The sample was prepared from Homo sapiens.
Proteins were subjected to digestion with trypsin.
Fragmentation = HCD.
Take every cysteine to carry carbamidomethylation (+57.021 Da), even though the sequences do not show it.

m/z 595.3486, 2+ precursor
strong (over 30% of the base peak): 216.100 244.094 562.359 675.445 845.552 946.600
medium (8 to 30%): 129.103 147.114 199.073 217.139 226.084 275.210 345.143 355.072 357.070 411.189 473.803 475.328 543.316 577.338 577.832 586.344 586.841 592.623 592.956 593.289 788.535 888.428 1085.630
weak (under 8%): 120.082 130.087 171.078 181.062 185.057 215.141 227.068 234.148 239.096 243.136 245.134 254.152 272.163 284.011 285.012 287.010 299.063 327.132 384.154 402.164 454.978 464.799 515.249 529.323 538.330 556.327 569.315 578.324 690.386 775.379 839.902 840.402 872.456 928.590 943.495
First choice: NETGLLSSIKK
Match confidence: very strong, 99%
Chemical formula: C51H92N14O18
Calculated mass: 1188.6714 Da
Intensity explained: 65%
Cleavages seen: 9 of 10
Source protein: CTD small phosphatase-like protein 2 (CTDSPL2, Q05D32)
Neutral mass: 1188.683 Da
Residues whose order the peaks leave open: S8-I9
Identified fragments:
| m/z | ion |
|---|---|
| 129.103 | y_1-H2O |
| 130.087 | y_1-NH3 |
| 147.114 | y_1 |
| 216.100 | a_2 |
| 226.084 | b_2-H2O |
| 227.068 | b_2-NH3 |
| 244.094 | b_2 |
| 254.152 | int TGL-H2O |
| 272.163 | int TGL |
| 275.210 | y_2 |
| 327.132 | b_3-H2O |
| 345.143 | b_3 |
| 384.154 | b_4-H2O |
| 402.164 | b_4 |
| 464.799 | y_9-H2O++ |
| 473.803 | y_9++ |
| 475.328 | y_4 |
| 515.249 | b_5 |
| 529.323 | y_10-H2O++ |
| 538.330 | y_10++ |
| 562.359 | y_5 |
| 586.344 | precursor-H2O++ |
| 586.841 | precursor-H2O++ isotope |
| 675.445 | y_6 |
| 788.535 | y_7 |
| 845.552 | y_8 |
| 928.590 | y_9-H2O |
| 946.600 | y_9 |